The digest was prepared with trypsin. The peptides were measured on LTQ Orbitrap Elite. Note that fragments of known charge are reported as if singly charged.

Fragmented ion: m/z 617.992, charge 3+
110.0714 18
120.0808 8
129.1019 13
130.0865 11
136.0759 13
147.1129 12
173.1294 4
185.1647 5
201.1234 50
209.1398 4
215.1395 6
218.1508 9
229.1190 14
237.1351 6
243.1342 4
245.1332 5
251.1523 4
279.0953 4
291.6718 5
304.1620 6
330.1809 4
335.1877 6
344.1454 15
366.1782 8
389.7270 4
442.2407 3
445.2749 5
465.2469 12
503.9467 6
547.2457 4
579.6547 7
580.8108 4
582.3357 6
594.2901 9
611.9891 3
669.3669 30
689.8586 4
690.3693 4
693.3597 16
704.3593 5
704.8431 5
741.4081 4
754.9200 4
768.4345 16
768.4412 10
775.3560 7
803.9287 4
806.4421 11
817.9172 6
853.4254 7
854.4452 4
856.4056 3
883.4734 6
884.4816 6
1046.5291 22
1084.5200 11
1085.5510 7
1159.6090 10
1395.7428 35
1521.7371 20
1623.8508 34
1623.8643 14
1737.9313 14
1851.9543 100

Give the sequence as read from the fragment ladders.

Charge 3+ and m/z 617.992 put the neutral mass of the precursor at 1850.954 Da.

For the y series, read from the C-terminus and start from water plus a proton (19.018):
y1 147.1129: +128.0951 = K
y2 218.1508: +71.0379 = A
y4 445.2749: +227.1241 = a gap that could be A + R, or L/I + N, or Q + V
y5 582.3357: +137.0608 = H
y6 669.3669: +87.0312 = S
y7 768.4345: +99.0676 = V
y8 883.4734: +115.0389 = D
y9 1046.5291: +163.0557 = Y
y10 1159.6090: +113.0799 = L/I
y12 1395.7428: +236.1338 = a gap that could be H + V
y14 1623.8508: +228.1080 = a gap that could be D + L/I, or E + V, or M + P
Gap from the last y ion to MH+: 228.11 = a gap that could be D + L/I, or E + V, or M + P

b ions, from the N-terminus, starting at a proton (1.007):
b2 229.1190: +228.1117 = a gap that could be D + L/I, or E + V, or M + P
b3 344.1454: +115.0264 = D
b5 594.2901: +250.1447 = a gap that could be H + L/I
b6 693.3597: +99.0696 = V
b7 806.4421: +113.0824 = L/I
b9 1084.5200: +278.0779 = a gap that could be D + Y, or M + M(+15.99)
b? 1521.7371: +437.2171 = a gap, left open
Delta mass, final b ion to full peptide (MH+ minus water): 312.21 = tentatively R + R

Joining the ladders at b 344.1454 and y 1395.7428: 113.08 = L/I
Joining the ladders at b 594.2901 and y 1395.7428: 137.06 = H
Joining the ladders at b 1521.7371 and y 445.2749: 114.04 = N
Joining the ladders at b 1521.7371 and y 218.1508: 113.08 = L/I

Together the steps give [gap 228.1117]DLHVLYDVSHNLAK, with each open stretch written as its mass. L is written for L/I.

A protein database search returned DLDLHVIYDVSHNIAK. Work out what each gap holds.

DL accounts for the 228.1117 gap (calc. 228.111).
The peptide's calculated mass is 1850.953 Da.

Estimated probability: 0.99
Explained peaks:
mz,ion
110.0714,imm. H
129.1019,y1-H2O
130.0865,y1-NH3
136.0759,imm. Y
147.1129,y1
201.1234,a2
209.1398,HV-CO internal
218.1508,y2
229.1190,b2
237.1351,HV internal
251.1523,LH internal
291.6718,y5^2
335.1877,y6^2
344.1454,b3
366.1782,DLH internal
442.2407,y8^2
445.2749,y4
465.2469,DLHV internal
579.6547,y15^3
582.3357,y5
594.2901,b5
611.9891,prec-H2O^3
669.3669,y6
689.8586,y12-NH3^2
693.3597,b6
704.3593,b12^2
754.9200,y13^2
768.4345,y7
803.9287,y14-NH3^2
806.4421,b7
817.9172,b14^2
853.4254,b15^2
883.4734,y8
884.4816,y8+i
1046.5291,y9
1084.5200,b9
1159.6090,y10
1395.7428,y12
1521.7371,b13
1623.8508,y14
1851.9543,prec